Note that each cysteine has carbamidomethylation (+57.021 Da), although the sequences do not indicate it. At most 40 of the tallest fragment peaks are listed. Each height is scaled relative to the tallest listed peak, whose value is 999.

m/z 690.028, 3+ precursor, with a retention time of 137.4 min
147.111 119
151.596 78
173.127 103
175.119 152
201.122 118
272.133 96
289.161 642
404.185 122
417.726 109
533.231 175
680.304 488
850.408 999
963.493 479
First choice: LSTAYAIASGAVLGLFEDNR
Confidence: high, 90%
PTMs: none; Calculated monoisotopic mass: 2067.0637 Da; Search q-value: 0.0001; Precursor neutral mass: 2067.062 Da
Assigned peaks:
147.111 119 n/a
151.596 78 n/a
173.127 103 a2
175.119 152 y1
201.122 118 b2
272.133 96 y2-NH3
289.161 642 y2
404.185 122 y3
417.726 109 n/a
533.231 175 y4
680.304 488 y5
850.408 999 y7
963.493 479 y8

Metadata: The analysed material came from Glycine max. Conditions of this sample: material: leaf; setting: growth chamber, vermiculite; time: 28 days after planting. The protein sample was treated with trypsin for digestion. What were the spectra measured on? Q Exactive HF.